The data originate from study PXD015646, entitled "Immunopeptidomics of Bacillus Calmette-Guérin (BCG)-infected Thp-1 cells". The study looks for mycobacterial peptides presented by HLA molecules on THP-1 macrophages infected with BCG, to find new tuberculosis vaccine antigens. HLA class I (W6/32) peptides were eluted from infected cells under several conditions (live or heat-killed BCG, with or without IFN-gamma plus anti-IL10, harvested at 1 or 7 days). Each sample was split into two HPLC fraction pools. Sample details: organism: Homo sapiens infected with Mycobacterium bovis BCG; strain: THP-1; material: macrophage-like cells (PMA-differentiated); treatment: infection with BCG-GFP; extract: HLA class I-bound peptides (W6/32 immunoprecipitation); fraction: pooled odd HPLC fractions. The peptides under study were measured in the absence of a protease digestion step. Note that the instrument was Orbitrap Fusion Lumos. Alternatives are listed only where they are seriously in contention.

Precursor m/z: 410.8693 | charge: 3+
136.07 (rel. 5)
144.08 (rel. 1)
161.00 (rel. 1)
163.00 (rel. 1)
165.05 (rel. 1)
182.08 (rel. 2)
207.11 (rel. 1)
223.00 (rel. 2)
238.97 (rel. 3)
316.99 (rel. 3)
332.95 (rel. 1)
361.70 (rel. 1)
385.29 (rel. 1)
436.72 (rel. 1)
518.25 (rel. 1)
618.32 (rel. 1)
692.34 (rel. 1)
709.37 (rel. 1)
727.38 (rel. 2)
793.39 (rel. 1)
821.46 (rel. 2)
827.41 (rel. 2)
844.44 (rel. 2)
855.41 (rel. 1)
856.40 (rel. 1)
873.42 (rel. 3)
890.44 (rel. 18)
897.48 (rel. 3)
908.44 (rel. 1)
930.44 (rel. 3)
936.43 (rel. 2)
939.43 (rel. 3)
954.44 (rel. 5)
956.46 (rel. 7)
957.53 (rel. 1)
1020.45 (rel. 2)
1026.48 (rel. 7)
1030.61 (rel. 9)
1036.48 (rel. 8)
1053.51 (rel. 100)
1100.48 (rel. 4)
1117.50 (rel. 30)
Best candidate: LPM[Oxidation]RERSYY - 99%
Modifications: oxidation on M3 | Precursor error: -0.2 ppm | Matched intensity: 62% | Source protein: Signal recognition particle subunit SRP72 (SRP72, O76094) | Protein positions: 578-586 | Residues whose order the peaks leave open: R4-Y8
Annotation:
* 182.08 = y1
* 873.42 = y6
* 1020.45 = y7
* 1117.50 = y8
* 855.41 = y6-18
* 856.40 = y6-17
* 956.46 = y7-64
* 1053.51 = y8-64
* 1100.48 = y8-17
* 136.07 = Y immonium